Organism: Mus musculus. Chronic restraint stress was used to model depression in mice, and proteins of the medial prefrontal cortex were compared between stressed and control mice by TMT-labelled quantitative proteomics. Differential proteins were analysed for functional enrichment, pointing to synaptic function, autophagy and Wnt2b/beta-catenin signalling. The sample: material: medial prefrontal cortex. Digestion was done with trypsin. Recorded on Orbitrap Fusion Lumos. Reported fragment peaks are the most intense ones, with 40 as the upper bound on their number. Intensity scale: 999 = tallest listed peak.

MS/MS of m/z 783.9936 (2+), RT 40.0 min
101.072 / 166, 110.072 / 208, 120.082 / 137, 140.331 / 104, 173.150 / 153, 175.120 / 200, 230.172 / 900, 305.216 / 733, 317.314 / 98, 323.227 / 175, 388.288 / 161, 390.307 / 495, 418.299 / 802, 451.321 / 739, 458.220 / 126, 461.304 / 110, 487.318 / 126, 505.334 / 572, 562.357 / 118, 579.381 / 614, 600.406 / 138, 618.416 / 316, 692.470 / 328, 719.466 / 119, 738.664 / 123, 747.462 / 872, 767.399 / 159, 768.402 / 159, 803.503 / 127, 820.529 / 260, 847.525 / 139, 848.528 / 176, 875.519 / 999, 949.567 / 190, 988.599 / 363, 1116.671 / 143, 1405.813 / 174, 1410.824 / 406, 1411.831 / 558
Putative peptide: [TMTpro]-LSLEQIQK[TMTpro] (99%)
PTMs: a TMTpro tag on the N-terminus and a TMTpro tag on K8 | Formula: C58[13C]14H125N13[15N]4O20 | Calculated mass: 1565.9638 Da | Share of listed intensity explained: 67% | Backbone bonds with an ion: 7 of 7 | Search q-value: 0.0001 | Source protein: Serine/threonine-protein kinase BRSK1 (Brsk1, Q5RJI5) | Protein positions: 274-281 | Precursor neutral mass: 1565.973 Da
What each peak is:
m/z 875.519: b5
m/z 747.462: b4
m/z 418.299: b1
m/z 451.321: y1
m/z 305.216: cleaved tag
m/z 579.381: y2
m/z 505.334: b2
m/z 390.307: a1
m/z 988.599: b6
m/z 692.470: y3
m/z 618.416: b3
m/z 820.529: y4
m/z 949.567: y5
m/z 101.072: immonium Q
m/z 1116.671: b7
m/z 847.525: a5
m/z 600.406: b3-18
m/z 803.503: y4-17
m/z 487.318: b2-18
m/z 719.466: a4
m/z 562.357: y2-17